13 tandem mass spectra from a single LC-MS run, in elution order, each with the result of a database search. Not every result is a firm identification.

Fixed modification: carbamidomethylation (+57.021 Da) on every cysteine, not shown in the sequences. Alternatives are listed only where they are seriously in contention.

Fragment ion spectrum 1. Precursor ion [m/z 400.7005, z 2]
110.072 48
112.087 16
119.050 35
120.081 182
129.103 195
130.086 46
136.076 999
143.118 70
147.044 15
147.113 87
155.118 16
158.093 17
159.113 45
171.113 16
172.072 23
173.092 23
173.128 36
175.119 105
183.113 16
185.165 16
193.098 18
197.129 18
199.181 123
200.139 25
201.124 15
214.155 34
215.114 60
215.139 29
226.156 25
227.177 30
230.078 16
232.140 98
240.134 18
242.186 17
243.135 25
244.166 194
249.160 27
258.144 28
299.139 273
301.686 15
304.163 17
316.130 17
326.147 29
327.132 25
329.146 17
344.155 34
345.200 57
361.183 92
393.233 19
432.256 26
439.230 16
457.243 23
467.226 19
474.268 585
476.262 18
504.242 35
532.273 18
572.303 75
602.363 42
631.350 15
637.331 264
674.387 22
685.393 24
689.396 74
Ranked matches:
  NDPLGER - 55%
  another sequence or form - 45%
What each peak is: 175.119 is y1; 304.163 is y2; 361.183 is y3; 474.268 is y4; 230.078 is b2; 327.132 is b3; 158.093 is y1-NH3; 344.155 is y3-NH3; 457.243 is y4-NH3; 299.139 is a3; 112.087 is Imm-R-NH3

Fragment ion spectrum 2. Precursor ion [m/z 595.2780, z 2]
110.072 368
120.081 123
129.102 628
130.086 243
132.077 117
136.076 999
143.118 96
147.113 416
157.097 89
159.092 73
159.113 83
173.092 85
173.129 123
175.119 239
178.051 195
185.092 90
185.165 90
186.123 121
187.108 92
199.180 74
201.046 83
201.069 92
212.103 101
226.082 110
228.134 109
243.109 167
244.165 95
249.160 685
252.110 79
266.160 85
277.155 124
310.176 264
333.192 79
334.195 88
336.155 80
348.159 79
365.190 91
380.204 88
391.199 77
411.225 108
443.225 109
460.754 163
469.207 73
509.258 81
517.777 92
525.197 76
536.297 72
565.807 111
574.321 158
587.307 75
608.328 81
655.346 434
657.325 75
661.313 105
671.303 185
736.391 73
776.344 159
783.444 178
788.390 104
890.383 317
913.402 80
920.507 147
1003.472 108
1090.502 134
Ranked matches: unknown

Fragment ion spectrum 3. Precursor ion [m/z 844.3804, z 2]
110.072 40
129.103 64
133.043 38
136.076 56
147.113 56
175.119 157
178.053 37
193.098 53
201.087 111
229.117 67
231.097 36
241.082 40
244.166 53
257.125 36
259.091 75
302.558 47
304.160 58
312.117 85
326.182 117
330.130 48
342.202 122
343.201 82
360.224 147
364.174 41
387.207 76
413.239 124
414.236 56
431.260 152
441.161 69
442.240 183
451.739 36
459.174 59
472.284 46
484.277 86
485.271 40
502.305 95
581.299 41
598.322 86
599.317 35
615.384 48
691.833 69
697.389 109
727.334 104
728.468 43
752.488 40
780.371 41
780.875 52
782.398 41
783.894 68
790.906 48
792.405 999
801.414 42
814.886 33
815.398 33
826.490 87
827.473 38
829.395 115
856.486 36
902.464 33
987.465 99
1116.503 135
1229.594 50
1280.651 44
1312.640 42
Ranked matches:
  EEAEIEGTPTEEEPK - 98%
Monoisotopic mass: 1686.7472 Da
Backbone bonds with an ion: 8 of 14
Order not fixed by the main ion series: G7-T8, P9-E13
What each peak is: 147.113 is y1; 244.166 is y2; 829.395 is y7; 987.465 is y9; 1116.503 is y10; 1229.594 is y11; 259.091 is b2; 330.130 is b3; 459.174 is b4; 129.103 is y1-H2O; 241.082 is b2-H2O; 312.117 is b3-H2O; 441.161 is b4-H2O; 231.097 is a2

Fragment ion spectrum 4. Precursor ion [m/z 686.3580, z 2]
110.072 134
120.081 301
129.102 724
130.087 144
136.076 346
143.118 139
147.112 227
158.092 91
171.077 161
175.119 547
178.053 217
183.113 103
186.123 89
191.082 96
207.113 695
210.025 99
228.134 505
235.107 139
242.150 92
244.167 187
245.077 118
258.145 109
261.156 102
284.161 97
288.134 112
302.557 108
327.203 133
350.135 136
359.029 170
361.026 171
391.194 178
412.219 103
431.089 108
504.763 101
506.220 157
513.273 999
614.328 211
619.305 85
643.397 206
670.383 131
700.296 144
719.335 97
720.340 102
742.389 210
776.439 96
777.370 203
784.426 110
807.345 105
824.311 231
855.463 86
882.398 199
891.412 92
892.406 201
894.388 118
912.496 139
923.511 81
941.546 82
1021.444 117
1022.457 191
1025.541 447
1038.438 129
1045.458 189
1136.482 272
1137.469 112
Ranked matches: not identified

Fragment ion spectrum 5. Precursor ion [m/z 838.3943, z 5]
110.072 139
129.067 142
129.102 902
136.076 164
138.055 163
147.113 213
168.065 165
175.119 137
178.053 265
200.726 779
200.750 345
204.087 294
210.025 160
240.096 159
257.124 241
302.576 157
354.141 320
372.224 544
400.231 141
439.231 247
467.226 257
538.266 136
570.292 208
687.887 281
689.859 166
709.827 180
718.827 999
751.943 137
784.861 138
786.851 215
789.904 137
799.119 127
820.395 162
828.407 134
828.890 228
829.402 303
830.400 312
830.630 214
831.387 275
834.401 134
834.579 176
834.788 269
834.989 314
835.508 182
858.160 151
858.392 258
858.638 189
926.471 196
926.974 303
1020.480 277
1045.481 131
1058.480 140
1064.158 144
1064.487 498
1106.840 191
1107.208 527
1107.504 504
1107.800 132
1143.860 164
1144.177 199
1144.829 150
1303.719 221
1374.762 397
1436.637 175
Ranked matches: none found

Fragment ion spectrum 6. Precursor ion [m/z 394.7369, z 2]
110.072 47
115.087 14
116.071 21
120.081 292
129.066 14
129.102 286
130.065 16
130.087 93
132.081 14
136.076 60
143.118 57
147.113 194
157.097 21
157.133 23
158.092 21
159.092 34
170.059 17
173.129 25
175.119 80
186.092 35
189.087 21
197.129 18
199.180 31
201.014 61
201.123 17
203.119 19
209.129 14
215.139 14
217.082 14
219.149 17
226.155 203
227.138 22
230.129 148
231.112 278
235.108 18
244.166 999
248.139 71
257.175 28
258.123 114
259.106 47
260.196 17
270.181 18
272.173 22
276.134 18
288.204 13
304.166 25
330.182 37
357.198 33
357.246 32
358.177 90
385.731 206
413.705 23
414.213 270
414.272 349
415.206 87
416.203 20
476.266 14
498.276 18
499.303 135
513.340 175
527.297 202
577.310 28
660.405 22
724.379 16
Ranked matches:
  QFVGLPK - 98%
Monoisotopic mass: 787.4592 Da
Backbone bonds with an ion: 6 of 6
Order not fixed by the main ion series: none
What each peak is: 147.113 is y1; 244.166 is y2; 357.246 is y3; 414.272 is y4; 513.340 is y5; 257.175 is y5^2; 660.405 is y6; 276.134 is b2; 129.102 is y1-H2O; 130.087 is y1-NH3; 226.155 is y2-H2O; 227.138 is y2-NH3; 258.123 is b2-H2O; 259.106 is b2-NH3; 358.177 is b3-NH3; 414.213 is b4-H2O; 527.297 is b5-H2O; 248.139 is a2; 385.731 is prec-H2O^2; 157.097 is int. VG; 270.181 is int. VGL; 304.166 is int. FVG; 120.081 is Imm-F

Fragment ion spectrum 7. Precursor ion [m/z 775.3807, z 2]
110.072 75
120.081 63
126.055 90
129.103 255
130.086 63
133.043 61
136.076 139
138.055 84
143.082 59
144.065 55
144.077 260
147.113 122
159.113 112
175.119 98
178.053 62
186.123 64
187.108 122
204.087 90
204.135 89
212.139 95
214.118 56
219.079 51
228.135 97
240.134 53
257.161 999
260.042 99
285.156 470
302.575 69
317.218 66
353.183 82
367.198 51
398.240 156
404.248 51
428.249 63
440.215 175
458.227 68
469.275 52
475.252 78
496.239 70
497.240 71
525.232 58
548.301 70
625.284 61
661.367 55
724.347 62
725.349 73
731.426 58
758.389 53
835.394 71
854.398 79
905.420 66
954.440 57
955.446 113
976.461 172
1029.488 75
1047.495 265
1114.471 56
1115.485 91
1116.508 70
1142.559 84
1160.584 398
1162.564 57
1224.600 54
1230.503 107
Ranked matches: unknown
Several fragments fit a peptide of similar m/z: VSMDCTEVEEGYK, 2+, precursor 773.83. Ions: 147.113 is y1; 187.108 is b2; 367.198 is y3; 496.239 is y4; 625.284 is y5; 724.347 is y6; 954.440 is y8; 1114.471 is y9

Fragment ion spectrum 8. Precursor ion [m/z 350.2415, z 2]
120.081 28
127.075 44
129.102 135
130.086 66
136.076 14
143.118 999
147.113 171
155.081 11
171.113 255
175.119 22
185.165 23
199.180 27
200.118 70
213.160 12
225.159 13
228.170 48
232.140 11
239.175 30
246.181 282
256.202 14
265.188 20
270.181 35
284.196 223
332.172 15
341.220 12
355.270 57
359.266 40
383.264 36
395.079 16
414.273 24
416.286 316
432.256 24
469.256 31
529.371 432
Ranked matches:
  GLLGIVK - 80%
  another sequence or form - 20%
What each peak is: 147.113 is y1; 246.181 is y2; 359.266 is y3; 416.286 is y4; 529.371 is y5; 265.188 is y5^2; 171.113 is b2; 284.196 is b3; 341.220 is b4; 129.102 is y1-H2O; 130.086 is y1-NH3; 228.170 is y2-H2O; 143.118 is a2; 256.202 is a3; 185.165 is int. IV-CO; 213.160 is int. IV; 270.181 is int. GIV; 383.264 is int. LGIV

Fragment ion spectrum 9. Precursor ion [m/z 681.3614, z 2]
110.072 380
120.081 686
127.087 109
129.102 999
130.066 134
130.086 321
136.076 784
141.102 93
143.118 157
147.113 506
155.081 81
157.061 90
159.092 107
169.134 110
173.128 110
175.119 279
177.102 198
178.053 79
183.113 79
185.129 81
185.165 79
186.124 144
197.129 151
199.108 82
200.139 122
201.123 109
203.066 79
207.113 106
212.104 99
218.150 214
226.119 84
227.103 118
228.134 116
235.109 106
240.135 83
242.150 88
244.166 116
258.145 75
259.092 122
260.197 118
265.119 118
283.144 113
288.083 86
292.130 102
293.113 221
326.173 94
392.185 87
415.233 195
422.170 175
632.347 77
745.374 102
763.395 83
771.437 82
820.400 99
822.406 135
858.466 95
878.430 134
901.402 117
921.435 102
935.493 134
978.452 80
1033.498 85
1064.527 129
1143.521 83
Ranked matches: no confident match

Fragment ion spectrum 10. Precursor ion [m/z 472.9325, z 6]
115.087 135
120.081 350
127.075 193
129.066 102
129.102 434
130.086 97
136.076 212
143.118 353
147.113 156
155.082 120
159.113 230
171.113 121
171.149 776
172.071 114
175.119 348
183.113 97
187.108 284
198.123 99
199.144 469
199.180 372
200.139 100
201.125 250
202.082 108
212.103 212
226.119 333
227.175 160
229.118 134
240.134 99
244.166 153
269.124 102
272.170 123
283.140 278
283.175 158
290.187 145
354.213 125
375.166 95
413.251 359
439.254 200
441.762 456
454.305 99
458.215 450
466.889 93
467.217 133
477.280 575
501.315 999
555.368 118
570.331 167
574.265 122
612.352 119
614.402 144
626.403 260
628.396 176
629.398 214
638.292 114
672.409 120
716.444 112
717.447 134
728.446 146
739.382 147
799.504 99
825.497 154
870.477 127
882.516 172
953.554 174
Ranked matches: unknown

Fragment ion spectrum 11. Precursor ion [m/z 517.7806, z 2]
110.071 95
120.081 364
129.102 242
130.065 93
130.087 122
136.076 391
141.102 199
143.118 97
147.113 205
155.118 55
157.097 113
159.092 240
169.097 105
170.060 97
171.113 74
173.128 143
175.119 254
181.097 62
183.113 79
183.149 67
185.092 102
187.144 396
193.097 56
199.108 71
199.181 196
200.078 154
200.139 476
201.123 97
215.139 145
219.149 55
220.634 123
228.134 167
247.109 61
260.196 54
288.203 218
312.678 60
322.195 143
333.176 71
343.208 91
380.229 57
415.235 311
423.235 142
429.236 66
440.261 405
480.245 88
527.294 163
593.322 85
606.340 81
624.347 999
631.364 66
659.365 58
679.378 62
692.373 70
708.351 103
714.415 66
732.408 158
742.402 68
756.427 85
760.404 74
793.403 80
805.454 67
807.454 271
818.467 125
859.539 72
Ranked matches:
  NLVDIFGEK - 90%
Monoisotopic mass: 1033.5444 Da
Backbone bonds with an ion: 6 of 8
Order not fixed by the main ion series: N1-L2, G7-E8
What each peak is: 147.113 is y1; 333.176 is y3; 480.245 is y4; 593.322 is y5; 708.351 is y6; 228.134 is b2; 129.102 is y1-H2O; 130.087 is y1-NH3; 200.139 is a2; 120.081 is Imm-F

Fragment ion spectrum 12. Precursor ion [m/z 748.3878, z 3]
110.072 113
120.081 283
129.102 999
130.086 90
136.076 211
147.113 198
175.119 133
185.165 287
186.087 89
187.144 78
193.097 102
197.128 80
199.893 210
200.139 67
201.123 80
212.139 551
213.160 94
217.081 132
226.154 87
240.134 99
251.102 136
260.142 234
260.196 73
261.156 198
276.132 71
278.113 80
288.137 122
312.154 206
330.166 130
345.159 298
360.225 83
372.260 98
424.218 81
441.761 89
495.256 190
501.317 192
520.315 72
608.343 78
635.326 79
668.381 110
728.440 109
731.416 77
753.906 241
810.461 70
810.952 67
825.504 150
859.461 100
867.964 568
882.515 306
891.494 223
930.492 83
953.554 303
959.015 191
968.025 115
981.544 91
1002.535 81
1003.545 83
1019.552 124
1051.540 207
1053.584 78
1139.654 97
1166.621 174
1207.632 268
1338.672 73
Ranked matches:
  EKVELENTLEQEQEALVNK - 60%
  another sequence or form - 40%
What each peak is: 147.113 is y1; 261.156 is y2; 360.225 is y3; 930.492 is y8; 129.102 is y1-H2O; 130.086 is y1-NH3; 240.134 is b2-H2O

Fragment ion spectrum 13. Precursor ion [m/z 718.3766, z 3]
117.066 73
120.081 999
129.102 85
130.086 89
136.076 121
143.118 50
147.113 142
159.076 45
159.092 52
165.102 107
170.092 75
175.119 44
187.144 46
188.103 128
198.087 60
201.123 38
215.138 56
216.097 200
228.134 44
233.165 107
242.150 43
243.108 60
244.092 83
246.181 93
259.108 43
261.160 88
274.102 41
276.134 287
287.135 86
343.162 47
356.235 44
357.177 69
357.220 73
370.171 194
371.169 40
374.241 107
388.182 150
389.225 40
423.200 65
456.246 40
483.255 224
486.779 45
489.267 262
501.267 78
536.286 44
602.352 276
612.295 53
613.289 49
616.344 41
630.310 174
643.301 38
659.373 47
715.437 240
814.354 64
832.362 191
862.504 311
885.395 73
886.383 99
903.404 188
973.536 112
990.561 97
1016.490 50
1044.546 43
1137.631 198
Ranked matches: no peptide assigned

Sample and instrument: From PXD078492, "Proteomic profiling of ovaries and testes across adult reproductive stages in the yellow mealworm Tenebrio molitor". Species of origin: Tenebrio molitor. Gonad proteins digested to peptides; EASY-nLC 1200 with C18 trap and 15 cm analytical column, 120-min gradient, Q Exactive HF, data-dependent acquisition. The sample: material: ovary; time: 1 days post-eclosion. Cleavage enzyme: trypsin. Fragment spectra were generated by HCD and measured on Q Exactive HF.